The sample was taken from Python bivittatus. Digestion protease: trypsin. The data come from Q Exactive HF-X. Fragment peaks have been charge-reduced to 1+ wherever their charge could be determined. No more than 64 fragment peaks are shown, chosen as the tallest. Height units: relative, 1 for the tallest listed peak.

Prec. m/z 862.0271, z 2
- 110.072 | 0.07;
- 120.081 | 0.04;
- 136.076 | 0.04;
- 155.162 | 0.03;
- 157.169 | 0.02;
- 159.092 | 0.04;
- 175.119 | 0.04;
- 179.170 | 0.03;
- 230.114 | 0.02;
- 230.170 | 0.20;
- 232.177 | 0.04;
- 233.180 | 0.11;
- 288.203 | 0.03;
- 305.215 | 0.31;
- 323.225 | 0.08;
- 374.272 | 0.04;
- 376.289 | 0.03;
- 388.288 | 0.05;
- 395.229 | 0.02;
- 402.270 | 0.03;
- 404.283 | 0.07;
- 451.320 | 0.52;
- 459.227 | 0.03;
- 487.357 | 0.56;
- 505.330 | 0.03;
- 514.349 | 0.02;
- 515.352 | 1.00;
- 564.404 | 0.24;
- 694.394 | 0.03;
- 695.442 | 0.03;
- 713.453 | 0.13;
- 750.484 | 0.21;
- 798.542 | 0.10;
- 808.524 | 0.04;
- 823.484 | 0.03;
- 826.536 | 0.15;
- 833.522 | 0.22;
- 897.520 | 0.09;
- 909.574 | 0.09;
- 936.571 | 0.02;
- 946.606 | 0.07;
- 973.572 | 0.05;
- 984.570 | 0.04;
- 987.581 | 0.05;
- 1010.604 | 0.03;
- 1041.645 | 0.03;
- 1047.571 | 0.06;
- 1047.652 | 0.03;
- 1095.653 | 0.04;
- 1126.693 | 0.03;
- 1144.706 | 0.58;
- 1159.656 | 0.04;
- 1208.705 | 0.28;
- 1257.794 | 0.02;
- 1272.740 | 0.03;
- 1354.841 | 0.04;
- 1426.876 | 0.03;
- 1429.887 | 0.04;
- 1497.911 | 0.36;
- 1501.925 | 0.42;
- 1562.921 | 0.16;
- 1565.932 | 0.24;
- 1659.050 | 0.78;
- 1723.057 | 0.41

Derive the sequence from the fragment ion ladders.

The precursor at m/z 862.0271, charge 2+, has a neutral mass of 1722.040 Da.

The y series is read from the C-terminus and starts from water plus a proton (19.018):
y1 451.320: +432.302 = K(+304.21)
y2 564.404: +113.084 = L/I
y3 750.484: +186.080 = W
y4 897.520: +147.036 = M(+15.99)
y5 1010.604: +113.084 = L/I
y7 1208.705: +198.101 = a mass that would fit P + T
Last y ion to whole peptide (MH+): 514.34 = a mass that would fit L/I + P, after taking off the terminal +304.21

b ladder (N-terminus first), start = proton (1.007):
b1 402.270: +401.263 = P with the terminal +304.21
b2 515.352: +113.082 = L/I
b4 713.453: +198.101 = a mass that would fit P + T
b5 826.536: +113.083 = L/I
b6 973.572: +147.036 = M(+15.99)
b7 1159.656: +186.084 = W
b8 1272.740: +113.084 = L/I
Delta mass, final b ion to full peptide (MH+ minus water): 432.30 = K(+304.21)

Partial sequence: [+304.2071]-PL{198.101}LM[+15.9949]WLK[+304.2071]. Read L as L or I.

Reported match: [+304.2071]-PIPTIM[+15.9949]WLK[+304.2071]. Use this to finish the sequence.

The gap of 198.101 is PT, calculated 198.100.
Whole peptide: calculated 1722.040 Da, measured 1722.040.

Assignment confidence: 99%
Fragment annotation:
451.320 → y1
564.404 → y2
750.484 → y3
897.520 → y4
1010.604 → y5
1208.705 → y7
402.270 → b1
515.352 → b2
713.453 → b4
826.536 → b5
973.572 → b6
1159.656 → b7
1272.740 → b8
833.522 → y4-CH4SO
946.606 → y5-CH4SO
1047.652 → y6-CH4SO
1144.706 → y7-CH4SO
1257.794 → y8-CH4SO
695.442 → b4-H2O
808.524 → b5-H2O
909.574 → b6-CH4SO
1095.653 → b7-CH4SO
374.272 → a1
487.357 → a2
798.542 → a5
1723.057 → parent
459.227 → internal PTIM[+15.9949]
159.092 → imm W
305.215 → cleaved tag